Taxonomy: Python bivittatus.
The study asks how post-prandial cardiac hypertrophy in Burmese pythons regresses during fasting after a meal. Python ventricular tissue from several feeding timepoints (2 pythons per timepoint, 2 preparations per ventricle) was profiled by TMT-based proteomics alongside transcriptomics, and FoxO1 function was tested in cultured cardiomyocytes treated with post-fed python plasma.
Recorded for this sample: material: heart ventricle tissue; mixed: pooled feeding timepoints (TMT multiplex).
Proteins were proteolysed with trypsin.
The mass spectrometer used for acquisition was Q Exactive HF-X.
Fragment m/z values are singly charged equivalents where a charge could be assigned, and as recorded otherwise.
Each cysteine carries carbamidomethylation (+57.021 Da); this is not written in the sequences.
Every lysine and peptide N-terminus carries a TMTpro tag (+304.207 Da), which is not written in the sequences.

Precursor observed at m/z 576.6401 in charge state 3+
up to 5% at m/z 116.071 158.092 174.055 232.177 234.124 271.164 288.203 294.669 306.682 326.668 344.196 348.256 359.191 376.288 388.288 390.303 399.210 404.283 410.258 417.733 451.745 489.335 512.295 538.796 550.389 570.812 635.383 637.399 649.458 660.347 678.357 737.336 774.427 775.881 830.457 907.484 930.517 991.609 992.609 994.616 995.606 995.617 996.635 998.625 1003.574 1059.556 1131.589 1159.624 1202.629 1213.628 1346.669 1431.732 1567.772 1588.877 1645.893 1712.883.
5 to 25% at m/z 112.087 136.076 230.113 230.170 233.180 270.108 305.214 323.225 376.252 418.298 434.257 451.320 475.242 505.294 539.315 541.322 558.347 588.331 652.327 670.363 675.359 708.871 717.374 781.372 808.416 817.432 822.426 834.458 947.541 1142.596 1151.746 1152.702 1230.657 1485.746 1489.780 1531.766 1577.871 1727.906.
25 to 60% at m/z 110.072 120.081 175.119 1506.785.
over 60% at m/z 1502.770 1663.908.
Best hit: EAM(ox)EIFENLRR
ID confidence: 99%
Chemical formula: C68[13C]7H123N19[15N]2O23S
Monoisotopic mass: 1726.8997 Da
Mass error: -0.7 ppm
Intensity explained: 32%
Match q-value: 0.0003
Source protein: Xin actin-binding repeat-containing protein 1-like (LOC103065898, A0A9F5MTW9)
Protein positions: 2093-2103
Species: Python bivittatus
Residues the ladder does not order: N8-R10
Annotated peaks: 112.087 imm R-17, 120.081 imm F, 158.092 y1-17, 175.119 y1, 271.164 y4-17(2+), 305.214 cleaved tag, 344.196 y5(2+), 417.733 y6(2+), 434.257 b1, 505.294 b2, 538.796 y8(2+), 541.322 y4-17, 558.347 y4, 588.331 b3-64, 652.327 b3, 670.363 y5-17, 717.374 b4-64, 781.372 b4, 817.432 y6-17, 830.457 b5-64, 834.458 y6, 930.517 y7-17, 947.541 y7, 1059.556 y8-17, 1159.624 y9-64, 1230.657 y10-64, 1727.906 prec